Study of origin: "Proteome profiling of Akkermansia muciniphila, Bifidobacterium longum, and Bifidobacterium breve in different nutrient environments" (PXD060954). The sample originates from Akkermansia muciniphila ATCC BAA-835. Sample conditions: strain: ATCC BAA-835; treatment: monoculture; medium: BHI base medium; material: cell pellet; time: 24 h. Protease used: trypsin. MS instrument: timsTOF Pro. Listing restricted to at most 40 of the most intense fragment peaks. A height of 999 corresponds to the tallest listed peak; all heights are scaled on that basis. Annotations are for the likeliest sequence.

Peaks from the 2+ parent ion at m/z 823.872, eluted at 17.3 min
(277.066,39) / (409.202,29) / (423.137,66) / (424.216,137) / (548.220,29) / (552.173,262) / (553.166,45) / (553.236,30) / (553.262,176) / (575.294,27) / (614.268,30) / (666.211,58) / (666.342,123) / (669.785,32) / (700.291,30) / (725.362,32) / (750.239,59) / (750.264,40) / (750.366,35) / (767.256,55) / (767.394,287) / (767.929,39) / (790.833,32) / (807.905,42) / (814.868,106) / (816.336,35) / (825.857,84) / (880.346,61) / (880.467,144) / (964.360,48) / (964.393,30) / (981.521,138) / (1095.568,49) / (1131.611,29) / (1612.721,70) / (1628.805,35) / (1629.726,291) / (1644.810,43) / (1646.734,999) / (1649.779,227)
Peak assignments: 424.216 y3 +NYK, 553.262 y4 +E, 666.342 y5 +I, 767.394 y6 +T, 880.467 y7 +L, 981.521 y8 +T, 1095.568 y9 +N, 423.137 b3 +C[Carbamidomethyl]DF, 552.173 b4 +E, 666.211 b5 +N, 767.256 b6 +T, 880.346 b7 +L, 750.366 y6-NH3, 750.239 b6-NH3, 964.360 b8-NH3, 814.868 prec-H2O^2, 1646.734 prec
Proposed sequence: C[Carbamidomethyl]DFENTLTIENYK
Estimated confidence: very high
Modifications: carbamidomethylation on C1 | Chemical formula: C71H107N17O26S | Monoisotopic mass: 1645.7294 Da | Matched intensity: 68% | Bond coverage: 8 of 12 | Taxon: Akkermansia muciniphila | Measured neutral mass: 1645.729 Da